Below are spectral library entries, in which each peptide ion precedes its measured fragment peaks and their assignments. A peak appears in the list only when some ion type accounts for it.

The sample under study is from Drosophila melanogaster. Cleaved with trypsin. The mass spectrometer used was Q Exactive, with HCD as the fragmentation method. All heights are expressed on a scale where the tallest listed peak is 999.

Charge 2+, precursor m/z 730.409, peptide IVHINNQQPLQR
<p m="101.071" h="38"/> (Imm-Q)
<p m="110.072" h="829"/> (Imm-H)
<p m="158.092" h="25"/> (y1-17)
<p m="175.119" h="228"/> (y1)
<p m="185.165" h="144"/> (a2)
<p m="213.159" h="28"/> (b2)
<p m="223.155" h="360"/> (internal HI-28)
<p m="237.135" h="115"/> (internal VH)
<p m="251.150" h="239"/> (internal HI)
<p m="286.152" h="37"/> (y2-17)
<p m="303.178" h="58"/> (y2)
<p m="332.209" h="114"/> (b3-18)
<p m="350.218" h="884"/> (b3)
<p m="365.192" h="39"/> (internal HIN)
<p m="416.260" h="26"/> (y3)
<p m="435.307" h="35"/> (a4)
<p m="463.304" h="101"/> (b4)
<p m="485.210" h="25"/> (internal NNQQ)
<p m="496.290" h="76"/> (y4-17)
<p m="513.314" h="406"/> (y4)
<p m="615.819" h="162"/> (y10-17(2+))
<p m="624.334" h="659"/> (y10(2+))
<p m="641.371" h="111"/> (y5)
<p m="665.349" h="37"/> (y11-17(2+))
<p m="673.864" h="62"/> (y11(2+))
<p m="721.891" h="46"/> (precursor-17(2+))
<p m="769.430" h="111"/> (y6)
<p m="866.445" h="30"/> (y7-17)
<p m="883.475" h="182"/> (y7)
<p m="947.497" h="44"/> (b8)
<p m="980.496" h="112"/> (y8-17)
<p m="997.516" h="999"/> (y8)
<p m="1093.570" h="73"/> (y9-17)
<p m="1110.602" h="568"/> (y9)
<p m="1247.661" h="147"/> (y10)
How sure: 99%

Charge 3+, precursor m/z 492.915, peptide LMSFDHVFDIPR
<p m="104.053" h="250"/> (Imm-M)
<p m="110.071" h="699"/> (Imm-H)
<p m="112.087" h="56"/> (Imm-R-17)
<p m="120.081" h="433"/> (Imm-F)
<p m="158.092" h="57"/> (y1-17)
<p m="175.119" h="348"/> (y1)
<p m="191.084" h="65"/> (internal MS-28)
<p m="207.112" h="343"/> (internal SF-28)
<p m="209.140" h="165"/> (internal HV-28)
<p m="217.137" h="858"/> (a2)
<p m="219.080" h="72"/> (internal MS)
<p m="225.098" h="171"/> (internal DH-28)
<p m="235.108" h="82"/> (internal SF)
<p m="237.134" h="153"/> (internal HV)
<p m="245.131" h="111"/> (b2)
<p m="253.093" h="275"/> (internal DH)
<p m="255.145" h="357"/> (y2-17)
<p m="263.103" h="64"/> (internal FD)
<p m="272.171" h="426"/> (y2)
<p m="352.163" h="108"/> (internal DHV)
<p m="362.170" h="60"/> (internal VFD)
<p m="385.255" h="988"/> (y3)
<p m="400.160" h="103"/> (internal FDH)
<p m="442.242" h="303"/> (y7(2+))
<p m="487.193" h="323"/> (internal SFDH)
<p m="499.227" h="98"/> (internal FDHV)
<p m="499.756" h="128"/> (y8(2+))
<p m="500.286" h="195"/> (y4)
<p m="573.291" h="67"/> (y9(2+))
<p m="607.803" h="66"/> (y10-18(2+))
<p m="616.807" h="289"/> (y10(2+))
<p m="647.350" h="999"/> (y5)
<p m="682.327" h="108"/> (y11(2+))
<p m="746.418" h="662"/> (y6)
<p m="883.478" h="241"/> (y7)
<p m="998.501" h="159"/> (y8)
How sure: 99%

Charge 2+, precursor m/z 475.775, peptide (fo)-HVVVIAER
<p m="102.055" h="103"/> (Imm-E)
<p m="110.072" h="731"/> (Imm-H)
<p m="112.087" h="67"/> (Imm-R-17)
<p m="138.066" h="117"/> (a1)
<p m="157.133" h="127"/> (internal IA-28)
<p m="158.092" h="93"/> (y1-17)
<p m="166.061" h="999"/> (b1)
<p m="175.119" h="522"/> (y1)
<p m="185.128" h="117"/> (internal IA)
<p m="199.146" h="60"/> (internal VV)
<p m="237.135" h="255"/> (a2)
<p m="247.119" h="132"/> (b2-18)
<p m="265.129" h="507"/> (b2)
<p m="358.173" h="93"/> (y3-17)
<p m="364.197" h="119"/> (b3)
<p m="375.201" h="64"/> (y3)
<p m="466.768" h="166"/> (precursor-18(2+))
<p m="488.283" h="220"/> (y4)
<p m="587.351" h="421"/> (y5)
<p m="686.419" h="702"/> (y6)
<p m="785.491" h="162"/> (y7)
How sure: 90%

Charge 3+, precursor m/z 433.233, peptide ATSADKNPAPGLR
<p m="145.097" h="163"/> (a2)
<p m="155.081" h="115"/> (b2-18)
<p m="158.092" h="56"/> (y1-17)
<p m="173.092" h="151"/> (b2)
<p m="175.119" h="238"/> (y1)
<p m="221.642" h="65"/> (y4(2+))
<p m="226.119" h="77"/> (internal APG)
<p m="242.114" h="66"/> (b3-18)
<p m="268.166" h="44"/> (internal PGL)
<p m="313.150" h="37"/> (b4-18)
<p m="345.223" h="35"/> (y3)
<p m="425.252" h="106"/> (y4-17)
<p m="442.277" h="999"/> (y4)
<p m="610.367" h="177"/> (y6)
<p m="670.310" h="63"/> (b7-18)
<p m="688.325" h="350"/> (b7)
<p m="724.406" h="41"/> (y7)
How sure: 99%

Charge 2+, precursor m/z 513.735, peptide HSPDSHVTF
<p m="110.072" h="999"/> (Imm-H)
<p m="120.081" h="72"/> (Imm-F)
<p m="166.086" h="81"/> (y1)
<p m="173.128" h="53"/> (internal VT-28)
<p m="197.104" h="110"/> (a2)
<p m="201.123" h="85"/> (internal VT)
<p m="207.087" h="33"/> (b2-18)
<p m="225.098" h="511"/> (b2)
<p m="237.135" h="37"/> (internal HV)
<p m="267.134" h="137"/> (y2)
<p m="322.133" h="146"/> (b6-18(2+))
<p m="324.166" h="48"/> (internal SHV)
<p m="331.137" h="420"/> (b6(2+))
<p m="380.670" h="57"/> (b7(2+))
<p m="409.181" h="73"/> (a4)
<p m="419.165" h="58"/> (b4-18)
<p m="422.192" h="75"/> (b8-18(2+))
<p m="431.195" h="41"/> (b8(2+))
<p m="437.176" h="130"/> (b4)
<p m="506.200" h="113"/> (b5-18)
<p m="524.209" h="119"/> (b5)
<p m="536.245" h="111"/> (internal PDSHV)
<p m="633.269" h="49"/> (a6)
<p m="637.294" h="31"/> (internal PDSHVT)
<p m="643.256" h="136"/> (b6-18)
<p m="661.267" h="96"/> (b6)
How sure: 99%